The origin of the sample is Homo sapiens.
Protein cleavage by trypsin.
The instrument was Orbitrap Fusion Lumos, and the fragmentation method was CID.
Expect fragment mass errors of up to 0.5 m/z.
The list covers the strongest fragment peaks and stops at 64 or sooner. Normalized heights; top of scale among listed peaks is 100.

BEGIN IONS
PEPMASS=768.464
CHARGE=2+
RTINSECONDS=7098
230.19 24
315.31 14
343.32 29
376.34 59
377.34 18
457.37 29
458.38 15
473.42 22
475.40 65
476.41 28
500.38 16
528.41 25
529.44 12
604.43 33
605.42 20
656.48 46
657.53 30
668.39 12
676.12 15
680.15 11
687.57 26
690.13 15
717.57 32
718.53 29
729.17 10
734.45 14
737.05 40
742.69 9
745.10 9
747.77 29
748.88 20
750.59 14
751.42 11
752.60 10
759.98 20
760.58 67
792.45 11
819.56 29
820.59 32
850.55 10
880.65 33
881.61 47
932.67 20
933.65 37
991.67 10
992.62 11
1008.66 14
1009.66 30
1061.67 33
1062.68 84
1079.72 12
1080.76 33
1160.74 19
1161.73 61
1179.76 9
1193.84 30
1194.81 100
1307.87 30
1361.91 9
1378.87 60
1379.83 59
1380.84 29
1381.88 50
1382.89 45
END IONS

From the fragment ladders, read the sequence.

The precursor at m/z 768.464, charge 2+, has a neutral mass of 1534.913 Da.

y ions, from the C-terminus, starting at water plus a proton (19.018):
y1 376.34: +357.32 = K(+229.16)
y2 475.40: +99.06 = V
y3 604.43: +129.03 = E
y4 717.57: +113.14 = L/I
y5 880.65: +163.08 = Y
y6 1008.66: +128.01 = Q
y7 1079.72: +71.06 = A
y8 1193.84: +114.12 = N
Taking the last y ion from MH+ leaves 342.08 = L/I with the terminal +229.16

b series, read from the N-terminus, starting from a proton (1.007):
b1 343.32: +342.31 = L/I with the terminal +229.16
b2 457.37: +114.05 = N
b3 528.41: +71.04 = A
b4 656.48: +128.07 = Q
b5 819.56: +163.08 = Y
b6 932.67: +113.11 = L/I
b7 1061.67: +129.00 = E
b8 1160.74: +99.07 = V
What remains between the final b ion and the whole peptide (MH+, less water)? 357.17 = K(+229.16)

The peptide (+229.16)-INAQYLEVK(+229.16) is the match, with a theoretical mass of 1534.912 Da. The masses do not tell L from I, so that choice is not read from the ladders.

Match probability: 99%
Identified fragments: 315.31 -> a1+, 343.32 -> b1+, 376.34 -> y1+, 377.34 -> y1+ isotope, 457.37 -> b2+, 475.40 -> y2+, 476.41 -> y2+ isotope, 500.38 -> a3+, 528.41 -> b3+, 529.44 -> b3+ isotope, 604.43 -> y3+, 656.48 -> b4+, 717.57 -> y4+, 819.56 -> b5+, 880.65 -> y5+, 932.67 -> b6+, 991.67 -> y6-NH3+, 1008.66 -> y6+, 1061.67 -> b7+, 1079.72 -> y7+, 1160.74 -> b8+, 1193.84 -> y8+